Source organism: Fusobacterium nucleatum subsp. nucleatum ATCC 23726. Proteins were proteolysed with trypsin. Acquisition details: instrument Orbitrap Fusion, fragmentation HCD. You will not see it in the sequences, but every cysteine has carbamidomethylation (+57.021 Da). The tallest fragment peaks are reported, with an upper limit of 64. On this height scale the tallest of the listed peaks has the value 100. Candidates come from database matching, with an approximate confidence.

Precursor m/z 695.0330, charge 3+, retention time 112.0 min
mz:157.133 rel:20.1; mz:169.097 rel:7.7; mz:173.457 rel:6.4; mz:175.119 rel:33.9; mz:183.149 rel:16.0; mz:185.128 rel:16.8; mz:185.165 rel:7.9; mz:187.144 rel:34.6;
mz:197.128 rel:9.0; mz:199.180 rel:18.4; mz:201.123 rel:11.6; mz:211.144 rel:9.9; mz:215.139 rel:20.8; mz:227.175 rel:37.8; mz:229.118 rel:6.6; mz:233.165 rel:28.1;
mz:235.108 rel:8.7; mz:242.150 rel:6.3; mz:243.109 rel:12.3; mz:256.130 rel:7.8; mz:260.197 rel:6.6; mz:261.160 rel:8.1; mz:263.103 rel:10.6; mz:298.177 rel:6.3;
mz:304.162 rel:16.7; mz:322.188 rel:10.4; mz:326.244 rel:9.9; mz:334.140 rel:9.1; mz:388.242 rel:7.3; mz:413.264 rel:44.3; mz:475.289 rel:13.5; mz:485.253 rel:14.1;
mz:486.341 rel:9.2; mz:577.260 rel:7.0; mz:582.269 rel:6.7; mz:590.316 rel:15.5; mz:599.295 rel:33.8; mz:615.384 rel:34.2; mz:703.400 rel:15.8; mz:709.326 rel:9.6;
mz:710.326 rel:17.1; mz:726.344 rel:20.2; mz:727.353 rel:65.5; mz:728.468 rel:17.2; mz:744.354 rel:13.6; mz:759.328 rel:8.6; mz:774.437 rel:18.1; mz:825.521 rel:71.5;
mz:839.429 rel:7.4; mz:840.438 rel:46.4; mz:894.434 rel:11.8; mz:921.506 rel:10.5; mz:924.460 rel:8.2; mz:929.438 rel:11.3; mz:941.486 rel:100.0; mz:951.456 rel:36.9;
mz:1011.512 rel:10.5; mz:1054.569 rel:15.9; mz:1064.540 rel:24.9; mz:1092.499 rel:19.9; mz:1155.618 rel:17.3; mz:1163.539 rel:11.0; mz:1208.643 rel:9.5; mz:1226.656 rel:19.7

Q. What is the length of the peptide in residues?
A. Length: 18 residues.

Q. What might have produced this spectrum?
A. IASENQTLATITLQNYFR - firm

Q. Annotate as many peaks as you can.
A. 157.133 (a2); 175.119 (y1); 185.128 (b2); 187.144 (int TL-CO); 197.128 (int TL-H2O); 215.139 (int TL); 242.150 (int LQ); 243.109 (int NQ); 322.188 (y2); 485.253 (y3); 582.269 (y4-NH3); 599.295 (y4); 710.326 (y5-NH3); 726.344 (b7-H2O); 727.353 (y5); 744.354 (b7); 839.429 (b8-H2O); 840.438 (y6); 924.460 (y7-NH3); 941.486 (y7); 1011.512 (b10-H2O); 1054.569 (y8); 1155.618 (y9); 1208.643 (y10-H2O); 1226.656 (y10)

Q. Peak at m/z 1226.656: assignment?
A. Ion y10 is the peak at m/z 1226.656: the last 10 residues (ATITLQNYFR), charge 1+.